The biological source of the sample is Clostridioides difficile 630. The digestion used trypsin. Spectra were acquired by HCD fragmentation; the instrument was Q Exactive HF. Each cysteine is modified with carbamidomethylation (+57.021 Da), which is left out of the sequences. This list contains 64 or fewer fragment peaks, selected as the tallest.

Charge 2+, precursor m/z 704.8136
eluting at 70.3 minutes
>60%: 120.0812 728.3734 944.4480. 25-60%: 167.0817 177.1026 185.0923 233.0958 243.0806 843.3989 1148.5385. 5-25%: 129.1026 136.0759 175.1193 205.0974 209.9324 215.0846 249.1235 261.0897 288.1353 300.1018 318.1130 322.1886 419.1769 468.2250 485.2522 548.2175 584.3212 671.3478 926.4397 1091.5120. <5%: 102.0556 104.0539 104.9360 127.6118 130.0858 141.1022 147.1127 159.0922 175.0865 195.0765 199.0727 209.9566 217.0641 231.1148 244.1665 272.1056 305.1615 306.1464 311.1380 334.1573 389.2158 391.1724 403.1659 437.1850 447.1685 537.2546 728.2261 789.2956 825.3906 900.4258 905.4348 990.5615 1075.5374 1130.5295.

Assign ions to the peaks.
175.1193 y1 +R; 322.1886 y2 +F; 485.2522 y3 +Y; 584.3212 y4 +V; 671.3478 y5 +S; 728.3734 y6 +G; 843.3989 y7 +D; 944.4480 y8 +T; 1091.5120 y9 +F; 1148.5385 y10 +G; 261.0897 b2 +EM; 318.1130 b3 +G; 305.1615 y2-NH3; 468.2250 y3-NH3; 825.3906 y7-H2O; 926.4397 y8-H2O; 537.2546 y9-H2O^2; 1130.5295 y10-H2O; 243.0806 b2-H2O; 300.1018 b3-H2O; 447.1685 b4-H2O; 548.2175 b5-H2O; 102.0556 a1; 233.0958 a2; 177.1026 int(GF-CO); 205.0974 int(GF); 231.1148 int(FT-H2O); 249.1235 int(FT); 288.1353 int(GFT-H2O); 306.1464 int(GFT); 311.1380 int(YF); 437.1850 int(MGFT); 104.0539 imm M; 120.0812 imm F; 136.0759 imm Y

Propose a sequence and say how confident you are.
EMGFTDGSVYFR (prob. 99%)

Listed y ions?
y1, y2, y3, y4, y5, y6, y7, y8, y9 and y10.

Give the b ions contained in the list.
b2 and b3.

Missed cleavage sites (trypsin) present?
Zero.

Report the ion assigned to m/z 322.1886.
The peak at m/z 322.1886 comes from y2, that is, the last 2 residues (FR), charge 1+.